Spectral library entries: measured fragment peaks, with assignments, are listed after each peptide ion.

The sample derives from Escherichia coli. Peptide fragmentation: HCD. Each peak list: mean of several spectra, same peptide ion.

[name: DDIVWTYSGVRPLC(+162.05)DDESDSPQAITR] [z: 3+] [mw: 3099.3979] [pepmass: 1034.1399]
101.0707:0.103 [immonium Q]
110.0713:0.125
114.8330:0.070
115.0865:0.073
120.0806:0.166
127.0866:0.077
129.1020:0.186
130.0650:0.119
130.0863:0.097
136.0756:0.405 [immonium Y]
147.1126:0.165
159.0916:0.239 [immonium W]
175.1191:0.454 [y1]
185.0562:0.087
185.1648:0.084 [int(IV-CO)]
201.1235:0.081
213.1598:0.089 [int(IV)]
215.1400:0.095 [int(IT)]
226.1177:0.104 [int(PQ)]
228.1348:0.173
231.0611:0.420 [b2]
237.1235:0.085
244.1657:0.066
259.1400:0.067 [y2-NH3]
276.1655:0.109 [y2]
286.1560:0.109 [int(VW)]
297.1558:0.095 [int(PQA)]
298.1403:0.061
316.1509:0.256 [a3]
344.1453:1.000 [b3]
350.1345:0.230
443.2156:0.193 [b4]
460.2905:0.065 [y4]
629.2938:0.060 [b5]
664.3452:0.062
685.4002:0.183 [y6]
772.4306:0.709 [y7]
791.3770:0.070
840.4221:0.083
886.4317:0.187
887.4513:0.116 [y8]
974.4925:0.125 [y9]
982.4422:0.071
989.4698:0.084
1060.4836:0.083
1103.5291:0.208 [y10]
1103.9875:0.163
1171.5269:0.060
1185.5284:0.237
1214.0469:0.066
1218.5582:0.188 [y11]
1227.5483:0.075 [y21-H2O++]
1236.0441:0.367
1264.5743:0.087
1320.5851:0.139 [y22-H2O++]
1329.0905:0.425
1378.6257:0.090
1379.6340:0.132
1435.5750:0.095
1440.6364:0.093
1554.6324:0.063
1598.6182:0.082
1699.6609:0.066
1807.7463:0.121
Posterior probability: 0.99

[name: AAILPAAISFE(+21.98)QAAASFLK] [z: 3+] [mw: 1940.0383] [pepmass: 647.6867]
101.0710:0.086 [immonium Q]
102.0550:0.066
110.0714:0.154
115.0867:0.380 [a2]
120.0809:0.850 [immonium F]
129.1024:0.371 [y1-H2O]
130.0864:0.395 [y1-NH3]
136.0760:0.095
141.1024:0.404 [int(PA-CO)]
143.0817:0.448 [b2]
145.0975:0.107
147.1130:0.590 [y1]
157.1337:0.221 [int(AI-CO)]
159.0920:0.144
169.0973:0.727 [int(PA)]
169.1337:0.131
173.0925:0.086
175.1193:0.171
183.1496:0.109 [int(LP-CO)]
185.1286:0.166 [int(AI)]
197.1287:0.068
199.1806:0.294 [int(IL-CO)]
201.1239:0.073 [int(IS)]
207.1133:0.075 [int(SF-CO)]
211.1443:0.341 [int(LP)]
227.1760:0.104 [int(IL)]
228.1717:0.060 [a3]
233.1655:0.064
235.1084:0.101 [int(SF)]
240.1345:1.000 [int(PAA)]
256.1658:0.980 [b3]
260.1972:0.314 [y2]
282.1818:0.085 [int(LPA)]
325.2237:0.223
363.2375:0.062
407.2673:0.071 [y3]
469.2238:0.062
494.2998:0.077 [y4]
540.2606:0.076
565.3359:0.062 [y5]
574.7710:0.114
583.7767:0.098
636.3740:0.067 [y6]
702.8630:0.092 [y13++]
738.3744:0.125 [y14++]
738.6695:0.111
786.9055:0.331 [y15++]
857.4523:0.109
986.4955:0.121 [y9]
1051.5167:0.090
1092.5015:0.133
1093.5187:0.064
1133.5630:0.163 [y10]
1138.5591:0.094
1148.5443:0.106
1166.5486:0.130
1220.5930:0.614 [y11]
1285.6202:0.257
1313.6187:0.111
1333.6774:0.196 [y12]
1398.7064:0.179
1404.7153:0.208 [y13]
1475.7559:0.191 [y14]
1572.8190:0.086 [y15]
Posterior probability: 0.99

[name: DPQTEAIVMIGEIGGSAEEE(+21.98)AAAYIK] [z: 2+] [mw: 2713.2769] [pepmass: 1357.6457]
101.0708:0.368 [immonium Q]
129.1024:0.189 [y1-H2O]
130.0863:0.193 [y1-NH3]
136.0758:0.400 [immonium Y]
147.1130:0.491 [y1]
169.1346:0.078
185.0923:0.332 [a2]
195.0772:0.095 [b2-H2O]
197.1300:0.071
198.1238:0.063 [int(PQ-CO)]
213.0869:0.207 [b2]
226.1186:0.517 [int(PQ)]
230.1140:0.173 [int(QT)]
235.1071:0.132 [int(AY)]
249.1597:0.180
260.1972:0.406 [y2]
268.1655:0.121
302.1356:0.149 [int(TEA)]
309.1559:0.160 [int(PQT-H2O)]
323.1354:0.147 [b3-H2O]
324.1188:0.078 [b3-NH3]
327.1662:0.246 [int(PQT)]
339.2017:0.135
341.1453:0.322 [b3]
367.1642:0.082
382.2091:0.308
412.1828:0.069
423.2607:0.375 [y3]
424.1833:0.287 [b4-H2O]
430.1949:0.083 [int(QTEA)]
442.1932:0.308 [b4]
456.2108:0.215 [int(PQTE)]
478.1894:0.086
479.2615:0.160
494.2971:0.263 [y4]
527.2496:0.183 [int(PQTEA)]
553.2252:0.422 [b5-H2O]
565.3392:0.112 [y5]
571.2379:0.376 [b5]
612.3402:0.068
614.2807:0.130 [a6]
624.2627:0.213 [b6-H2O]
640.3276:0.142 [int(PQTEAI)]
642.2723:1.000 [b6]
737.3554:0.196 [b7-H2O]
755.3557:0.415 [b7]
787.3994:0.093 [y7]
854.4315:0.240 [b8]
1260.5841:0.092 [y12]
1278.5936:0.109
1317.6150:0.164
1430.6902:0.184 [y14]
1466.6517:0.115
1509.7122:0.125
1616.7469:0.464 [y16]
1618.7747:0.130
1729.8223:0.298 [y17]
1860.8661:0.309 [y18]
1959.9358:0.297 [y19]
Posterior probability: 0.99